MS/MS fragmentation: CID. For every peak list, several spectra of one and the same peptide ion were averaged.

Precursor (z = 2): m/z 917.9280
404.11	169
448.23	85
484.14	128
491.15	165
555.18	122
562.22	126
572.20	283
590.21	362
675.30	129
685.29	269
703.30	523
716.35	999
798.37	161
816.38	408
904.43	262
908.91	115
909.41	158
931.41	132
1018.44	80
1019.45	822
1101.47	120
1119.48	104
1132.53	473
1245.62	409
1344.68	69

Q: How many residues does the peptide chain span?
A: It contains 18 residues.

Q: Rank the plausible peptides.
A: GC(+57.02)DASVLIDSTPGNTAEK [99%]

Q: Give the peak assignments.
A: 448.23 y4 | 716.35 y7 | 904.43 y9 | 1019.45 y10 | 1132.53 y11 | 1245.62 y12 | 1344.68 y13 | 404.11 b4 | 491.15 b5 | 590.21 b6 | 703.30 b7 | 816.38 b8 | 931.41 b9 | 1018.44 b10 | 1119.48 b11 | 572.20 b6-H2O | 685.29 b7-H2O | 798.37 b8-H2O | 1101.47 b11-H2O | 562.22 a6 | 675.30 a7 | 908.91 precursor-H2O(2+) | 909.41 precursor-NH3(2+)